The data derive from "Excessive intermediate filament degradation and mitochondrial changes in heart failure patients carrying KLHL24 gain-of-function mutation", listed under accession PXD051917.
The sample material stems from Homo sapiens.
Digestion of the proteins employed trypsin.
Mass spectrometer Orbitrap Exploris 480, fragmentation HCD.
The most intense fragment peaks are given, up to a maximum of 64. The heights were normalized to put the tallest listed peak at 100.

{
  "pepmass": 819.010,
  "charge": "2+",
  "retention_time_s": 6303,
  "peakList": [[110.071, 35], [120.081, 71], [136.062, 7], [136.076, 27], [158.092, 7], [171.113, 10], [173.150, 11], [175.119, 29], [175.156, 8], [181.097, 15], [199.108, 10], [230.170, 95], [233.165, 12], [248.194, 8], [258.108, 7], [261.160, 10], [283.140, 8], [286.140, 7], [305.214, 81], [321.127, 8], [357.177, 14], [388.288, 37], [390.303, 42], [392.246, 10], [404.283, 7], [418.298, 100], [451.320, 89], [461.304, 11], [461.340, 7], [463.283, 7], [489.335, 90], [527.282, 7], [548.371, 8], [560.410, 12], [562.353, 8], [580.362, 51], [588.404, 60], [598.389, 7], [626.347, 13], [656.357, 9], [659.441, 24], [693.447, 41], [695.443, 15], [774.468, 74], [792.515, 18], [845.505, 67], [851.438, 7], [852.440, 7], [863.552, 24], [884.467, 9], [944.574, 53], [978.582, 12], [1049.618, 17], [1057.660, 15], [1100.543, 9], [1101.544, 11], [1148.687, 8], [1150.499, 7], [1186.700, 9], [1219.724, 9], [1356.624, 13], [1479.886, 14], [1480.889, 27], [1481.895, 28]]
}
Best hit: [+304.2071]-LAVADAVIEK[+304.2071] - 0.99
Modifications: a TMTpro tag on the N-terminus and a TMTpro tag on K10 | Explained intensity: 60% | From protein: Tryptophan--tRNA ligase, mitochondrial (WARS2, Q9UGM6) | Residues: 304-313 | Measured neutral mass: 1636.005 Da | Residues the ladder does not order: none
Marked peaks:
mz,ion
418.298,b1
489.335,b2
451.320,y1
305.214,cleaved tag
774.468,b5
845.505,b6
588.404,b3
944.574,b7
580.362,y2
390.303,a1
693.447,y3
659.441,b4
863.552,y5
792.515,y4
1049.618,y7
1057.660,b8
357.177,int(AVAD)
978.582,y6
560.410,a3
171.113,int(AV)
1219.724,y9
1186.700,b9
1148.687,y8
562.353,y2-18
286.140,int(VAD)
258.108,int(ADA)
461.340,a2